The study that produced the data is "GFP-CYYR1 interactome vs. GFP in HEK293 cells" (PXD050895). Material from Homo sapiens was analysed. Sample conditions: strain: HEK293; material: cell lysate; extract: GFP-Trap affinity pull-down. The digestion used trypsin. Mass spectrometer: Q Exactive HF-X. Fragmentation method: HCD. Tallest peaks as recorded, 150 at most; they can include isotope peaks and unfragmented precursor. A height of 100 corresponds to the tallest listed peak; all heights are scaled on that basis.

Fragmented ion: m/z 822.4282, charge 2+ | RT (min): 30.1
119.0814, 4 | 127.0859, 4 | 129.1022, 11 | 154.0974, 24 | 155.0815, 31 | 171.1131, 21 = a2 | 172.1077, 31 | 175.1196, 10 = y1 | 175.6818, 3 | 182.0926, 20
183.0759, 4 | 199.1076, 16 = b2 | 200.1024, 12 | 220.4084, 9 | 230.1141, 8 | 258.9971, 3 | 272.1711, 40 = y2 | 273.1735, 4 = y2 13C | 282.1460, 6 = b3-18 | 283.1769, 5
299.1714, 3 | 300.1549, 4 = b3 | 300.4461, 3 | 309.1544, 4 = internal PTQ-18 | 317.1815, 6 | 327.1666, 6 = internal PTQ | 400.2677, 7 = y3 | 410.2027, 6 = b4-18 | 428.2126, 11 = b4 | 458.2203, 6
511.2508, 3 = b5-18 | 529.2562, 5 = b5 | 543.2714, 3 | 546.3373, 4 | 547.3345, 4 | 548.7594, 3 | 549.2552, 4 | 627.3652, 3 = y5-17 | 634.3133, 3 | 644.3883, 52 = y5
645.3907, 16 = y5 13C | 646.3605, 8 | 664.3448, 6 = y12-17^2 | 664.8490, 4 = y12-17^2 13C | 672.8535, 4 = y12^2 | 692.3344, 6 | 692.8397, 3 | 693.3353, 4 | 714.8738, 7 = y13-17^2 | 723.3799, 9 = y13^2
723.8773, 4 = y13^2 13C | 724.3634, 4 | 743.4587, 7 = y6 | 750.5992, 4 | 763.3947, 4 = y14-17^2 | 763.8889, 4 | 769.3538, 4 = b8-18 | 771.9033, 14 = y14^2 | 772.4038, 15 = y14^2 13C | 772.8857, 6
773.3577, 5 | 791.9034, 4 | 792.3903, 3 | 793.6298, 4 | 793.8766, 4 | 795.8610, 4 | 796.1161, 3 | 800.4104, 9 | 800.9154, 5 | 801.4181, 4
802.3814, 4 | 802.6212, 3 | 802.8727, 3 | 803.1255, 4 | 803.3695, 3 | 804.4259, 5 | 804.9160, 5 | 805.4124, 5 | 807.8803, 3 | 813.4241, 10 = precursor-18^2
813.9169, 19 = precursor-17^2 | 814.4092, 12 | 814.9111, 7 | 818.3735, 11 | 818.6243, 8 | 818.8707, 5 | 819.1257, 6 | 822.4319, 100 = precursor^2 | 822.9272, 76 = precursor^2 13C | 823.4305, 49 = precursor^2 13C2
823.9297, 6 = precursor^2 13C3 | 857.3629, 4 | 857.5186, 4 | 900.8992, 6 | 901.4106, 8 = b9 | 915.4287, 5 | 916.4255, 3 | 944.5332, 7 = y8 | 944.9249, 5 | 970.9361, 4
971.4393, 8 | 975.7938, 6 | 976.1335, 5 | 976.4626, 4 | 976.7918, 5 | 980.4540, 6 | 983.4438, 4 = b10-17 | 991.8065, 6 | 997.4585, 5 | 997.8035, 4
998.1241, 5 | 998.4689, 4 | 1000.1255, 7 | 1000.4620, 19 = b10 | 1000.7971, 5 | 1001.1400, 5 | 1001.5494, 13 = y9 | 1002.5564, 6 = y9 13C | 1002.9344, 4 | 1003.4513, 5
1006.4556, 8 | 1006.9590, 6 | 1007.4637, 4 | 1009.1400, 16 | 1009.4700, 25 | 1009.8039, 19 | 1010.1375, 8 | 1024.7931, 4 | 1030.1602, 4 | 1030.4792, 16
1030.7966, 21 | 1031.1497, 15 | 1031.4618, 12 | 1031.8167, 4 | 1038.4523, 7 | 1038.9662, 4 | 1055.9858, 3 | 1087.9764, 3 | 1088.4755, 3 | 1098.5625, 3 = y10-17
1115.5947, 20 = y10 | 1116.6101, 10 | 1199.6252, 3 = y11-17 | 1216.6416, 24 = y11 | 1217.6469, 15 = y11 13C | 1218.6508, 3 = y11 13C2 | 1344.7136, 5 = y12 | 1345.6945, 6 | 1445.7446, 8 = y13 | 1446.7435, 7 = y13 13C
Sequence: TPTQTNGSNVPFKPR, probability 0.99
PTMs: none
Elemental formula: C71H114N22O23
Monoisotopic mass: 1642.8427 Da
Precursor error: -0.5 ppm
Cleavages seen: 12 of 14
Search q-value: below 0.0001
From protein: General transcription factor II-I (GTF2I, P78347)
Neutral mass: 1642.842 Da